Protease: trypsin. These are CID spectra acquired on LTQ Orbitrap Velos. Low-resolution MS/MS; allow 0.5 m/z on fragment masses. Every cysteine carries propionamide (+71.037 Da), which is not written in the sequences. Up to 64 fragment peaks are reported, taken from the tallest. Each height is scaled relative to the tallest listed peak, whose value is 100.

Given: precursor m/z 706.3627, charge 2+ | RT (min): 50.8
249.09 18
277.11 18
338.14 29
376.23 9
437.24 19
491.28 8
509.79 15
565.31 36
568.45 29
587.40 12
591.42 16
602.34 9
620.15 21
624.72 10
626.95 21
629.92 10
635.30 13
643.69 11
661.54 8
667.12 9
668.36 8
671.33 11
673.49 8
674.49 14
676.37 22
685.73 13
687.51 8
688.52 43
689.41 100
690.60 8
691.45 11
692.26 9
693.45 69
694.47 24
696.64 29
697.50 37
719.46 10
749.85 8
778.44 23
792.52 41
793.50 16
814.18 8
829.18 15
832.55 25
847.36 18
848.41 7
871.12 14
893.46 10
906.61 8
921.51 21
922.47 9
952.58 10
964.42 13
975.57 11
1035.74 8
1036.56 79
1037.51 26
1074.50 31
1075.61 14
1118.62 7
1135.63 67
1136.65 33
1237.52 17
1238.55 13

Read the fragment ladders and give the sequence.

Taking the precursor at m/z 706.3627 with its charge of 2+, we get a neutral mass of 1410.711 Da.

Here is the y series, read from the C-terminus and starting from water plus a proton (19.018):
y2 338.14: +319.12 = a gap, perhaps R + Y
y3 437.24: +99.10 = V
y4 565.31: +128.07 = K/Q
y5 693.45: +128.14 = K/Q
y6 792.52: +99.07 = V
y7 921.51: +128.99 = E
y8 1036.56: +115.05 = D
y9 1135.63: +99.07 = V
Last y -> MH+ (whole peptide): 276.09 = a gap, perhaps E + F, or E + M(+15.99), or L/I + Y

Take a proton (1.007) as the start and read the b series from the N-terminus:
b2 277.11: +276.10 = a gap, perhaps E + F, or E + M(+15.99), or L/I + Y
b3 376.23: +99.12 = V
b4 491.28: +115.05 = D
b5 620.15: +128.87 = E
b6 719.46: +99.31 = V
b7 847.36: +127.90 = K/Q
b8 975.57: +128.21 = K/Q
b9 1074.50: +98.93 = V
b10 1237.52: +163.02 = Y
What is left from the last b ion to MH+ less water: 156.19 = R

The steps fix [276.10]VDEV(K/Q)(K/Q)VYR, where a mass stands for residues that they leave open.

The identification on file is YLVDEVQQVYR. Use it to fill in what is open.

276.10 = YL (calculated 276.147)
Calculated mass 1410.714 Da; observed 1410.711 Da.

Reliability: 99%
Assignments: 338.14 = y2, 437.24 = y3, 565.31 = y4, 693.45 = y5, 792.52 = y6, 921.51 = y7, 1036.56 = y8, 1135.63 = y9, 568.45 = y9++, 277.11 = b2, 376.23 = b3, 491.28 = b4, 620.15 = b5, 719.46 = b6, 847.36 = b7, 975.57 = b8, 1074.50 = b9, 1237.52 = b10, 676.37 = y5-NH3, 1118.62 = y9-NH3, 602.34 = b5-H2O, 249.09 = a2, 697.50 = prec-H2O++, 694.47 = y5 isotope, 793.50 = y6 isotope, 848.41 = b7 isotope, 922.47 = y7 isotope, 1037.51 = y8 isotope, 1075.61 = b9 isotope, 1136.65 = y9 isotope, 1238.55 = b10 isotope